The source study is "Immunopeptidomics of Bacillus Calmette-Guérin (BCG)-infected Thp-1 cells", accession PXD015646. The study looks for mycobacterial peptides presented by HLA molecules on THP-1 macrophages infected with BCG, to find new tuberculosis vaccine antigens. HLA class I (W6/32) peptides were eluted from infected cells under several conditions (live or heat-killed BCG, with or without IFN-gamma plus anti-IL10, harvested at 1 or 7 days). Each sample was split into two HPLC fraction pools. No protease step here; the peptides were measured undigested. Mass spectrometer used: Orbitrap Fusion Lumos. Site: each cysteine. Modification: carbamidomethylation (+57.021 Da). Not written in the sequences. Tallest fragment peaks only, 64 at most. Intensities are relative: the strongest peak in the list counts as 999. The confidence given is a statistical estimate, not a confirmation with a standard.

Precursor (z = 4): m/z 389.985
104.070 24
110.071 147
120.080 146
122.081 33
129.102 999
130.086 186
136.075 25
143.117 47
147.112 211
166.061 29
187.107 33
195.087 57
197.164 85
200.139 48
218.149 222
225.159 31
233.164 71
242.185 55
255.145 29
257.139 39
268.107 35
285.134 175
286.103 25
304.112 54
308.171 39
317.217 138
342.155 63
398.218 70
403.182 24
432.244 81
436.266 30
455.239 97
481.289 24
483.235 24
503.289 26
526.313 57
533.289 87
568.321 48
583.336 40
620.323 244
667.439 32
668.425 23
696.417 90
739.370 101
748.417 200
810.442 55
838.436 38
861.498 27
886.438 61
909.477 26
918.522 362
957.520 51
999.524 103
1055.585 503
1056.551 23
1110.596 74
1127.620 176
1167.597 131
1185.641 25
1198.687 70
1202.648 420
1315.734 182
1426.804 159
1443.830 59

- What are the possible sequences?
  IKIFHGLKSTDVAK
Confidence: firm
Other candidates: none

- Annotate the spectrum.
  m/z 129.10: y1-H2O
m/z 1055.59: y10
m/z 1202.65: y11
m/z 918.52: y9
m/z 620.32: y6
m/z 218.15: y2
m/z 147.11: y1
m/z 748.42: y7
m/z 130.09: y1-NH3
m/z 1315.73: y12
m/z 285.13: internal-FH
m/z 1426.80: y13-NH3
m/z 110.07: imm H
m/z 120.08: imm F
m/z 317.22: y3
m/z 455.24: internal-IFHG
m/z 696.42: b6
m/z 533.29: y5
m/z 432.24: y4
m/z 398.22: internal-IFH
m/z 342.16: internal-FHG
m/z 1443.83: y13
m/z 195.09: internal-HG
m/z 526.31: internal-KIFH
m/z 242.19: b2
m/z 304.11: internal-STD
m/z 200.14: y2-H2O
m/z 257.14: internal-FH-CO
m/z 308.17: internal-HGL
m/z 225.16: b2-NH3
m/z 436.27: internal-HGLK
m/z 861.50: y8
m/z 286.10: internal-STD-H2O
m/z 403.18: internal-STDV
m/z 668.43: a6

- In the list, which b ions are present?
  b2 and b6.

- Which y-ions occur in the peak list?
  y1, y2, y3, y4, y5, y6, y7, y8, y9, y10, y11, y12 and y13.

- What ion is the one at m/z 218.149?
  m/z 218.149 is labelled y2, which refers to the last 2 residues (AK), charge 1+.